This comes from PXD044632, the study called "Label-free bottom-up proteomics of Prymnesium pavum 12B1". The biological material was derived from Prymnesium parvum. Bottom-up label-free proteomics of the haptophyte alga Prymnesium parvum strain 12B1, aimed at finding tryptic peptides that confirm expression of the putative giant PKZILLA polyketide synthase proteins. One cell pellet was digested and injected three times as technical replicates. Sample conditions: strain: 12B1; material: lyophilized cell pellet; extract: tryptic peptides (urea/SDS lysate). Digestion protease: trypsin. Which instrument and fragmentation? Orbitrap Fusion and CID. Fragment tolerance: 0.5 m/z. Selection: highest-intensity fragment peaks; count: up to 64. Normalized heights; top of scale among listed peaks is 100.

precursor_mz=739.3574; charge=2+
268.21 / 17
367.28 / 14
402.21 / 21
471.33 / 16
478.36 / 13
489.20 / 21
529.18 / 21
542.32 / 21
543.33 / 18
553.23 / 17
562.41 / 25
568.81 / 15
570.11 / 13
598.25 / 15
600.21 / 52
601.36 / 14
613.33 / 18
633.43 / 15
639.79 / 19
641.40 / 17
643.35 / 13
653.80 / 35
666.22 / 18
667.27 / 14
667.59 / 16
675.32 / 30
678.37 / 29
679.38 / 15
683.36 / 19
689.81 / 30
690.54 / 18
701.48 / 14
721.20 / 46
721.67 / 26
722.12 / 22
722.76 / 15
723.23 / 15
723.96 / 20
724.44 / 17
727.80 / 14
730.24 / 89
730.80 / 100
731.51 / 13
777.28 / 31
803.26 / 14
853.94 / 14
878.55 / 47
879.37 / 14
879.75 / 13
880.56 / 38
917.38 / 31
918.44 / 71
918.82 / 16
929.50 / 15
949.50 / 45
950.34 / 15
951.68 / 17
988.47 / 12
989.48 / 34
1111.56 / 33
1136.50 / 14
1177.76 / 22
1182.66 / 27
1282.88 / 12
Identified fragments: 678.37 = y6, 777.28 = y7, 878.55 = y8, 949.50 = y9, 1177.76 = y11, 675.32 = y13 2+, 529.18 = b6, 600.21 = b7, 701.48 = b8, 929.50 = b10, 683.36 = b8-H2O, 730.80 = precursor-H2O 2+, 601.36 = b7 iso1, 679.38 = y6 iso1, 879.37 = y8 iso1, 950.34 = y9 iso1
Possible identities:
#1 AGATDLATVEMEAAK (prob. 99%)
PTMs: none; Precursor mass error: -8.6 ppm; Taxon: Prymnesium parvum; Order not fixed by the main ion series: A1-G2, A3-T4, D5-L6, M11-K15